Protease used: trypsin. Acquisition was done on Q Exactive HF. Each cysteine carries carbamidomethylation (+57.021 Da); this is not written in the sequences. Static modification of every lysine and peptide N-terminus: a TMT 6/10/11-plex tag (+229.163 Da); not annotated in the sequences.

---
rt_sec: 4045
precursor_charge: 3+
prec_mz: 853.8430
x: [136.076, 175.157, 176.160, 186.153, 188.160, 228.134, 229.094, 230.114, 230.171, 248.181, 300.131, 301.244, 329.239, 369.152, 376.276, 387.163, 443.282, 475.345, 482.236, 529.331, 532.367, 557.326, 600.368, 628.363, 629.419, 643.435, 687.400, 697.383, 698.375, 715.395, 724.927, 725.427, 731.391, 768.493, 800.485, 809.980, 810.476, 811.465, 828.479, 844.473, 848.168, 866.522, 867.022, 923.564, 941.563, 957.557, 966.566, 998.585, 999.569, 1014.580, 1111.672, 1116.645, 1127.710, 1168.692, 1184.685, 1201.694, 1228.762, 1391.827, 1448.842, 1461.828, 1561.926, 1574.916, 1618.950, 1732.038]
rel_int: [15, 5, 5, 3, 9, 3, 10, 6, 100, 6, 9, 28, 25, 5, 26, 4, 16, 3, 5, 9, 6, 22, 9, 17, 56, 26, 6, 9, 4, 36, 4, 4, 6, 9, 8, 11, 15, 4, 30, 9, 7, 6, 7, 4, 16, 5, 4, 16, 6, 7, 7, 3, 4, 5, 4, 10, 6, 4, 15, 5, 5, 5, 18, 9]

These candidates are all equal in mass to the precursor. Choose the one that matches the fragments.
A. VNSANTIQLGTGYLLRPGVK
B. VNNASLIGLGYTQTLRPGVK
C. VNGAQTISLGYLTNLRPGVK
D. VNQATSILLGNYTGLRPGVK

Select B (VNNASLIGLGYTQTLRPGVK).

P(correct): 0.99
Marked peaks:
| m/z | ion |
|---|---|
| 136.08 | imm(Y) |
| 228.13 | GLG internal |
| 229.09 | NN internal |
| 230.11 | TQ internal |
| 230.17 | tag ion |
| 300.13 | NNA internal |
| 301.24 | a1 |
| 329.24 | b1 |
| 376.28 | y1 |
| 387.16 | NNAS internal |
| 443.28 | b2 |
| 475.35 | y2 |
| 529.33 | a3 |
| 532.37 | y3 |
| 557.33 | b3 |
| 600.37 | a4 |
| 628.36 | b4 |
| 629.42 | y4 |
| 687.40 | a5 |
| 697.38 | b5-H2O |
| 698.38 | b5-NH3 |
| 715.40 | b5 |
| 724.93 | y11++ |
| 725.43 | y11++ M+1 |
| 768.49 | y5-NH3 |
| 800.49 | a6 |
| 809.98 | y13++ |
| 810.48 | b6-H2O |
| 828.48 | b6 |
| 848.17 | p-NH3+++ |
| 866.52 | y14++ |
| 867.02 | y14++ M+1 |
| 941.56 | b7 |
| 998.59 | b8 |
| 1014.58 | b17++ |
| 1111.67 | b9 |
| 1127.71 | y8 |
| 1168.69 | b10 |
| 1228.76 | y9 |
| 1391.83 | y10 |
| 1448.84 | y11 |
| 1561.93 | y12 |
| 1618.95 | y13 |
| 1732.04 | y14 |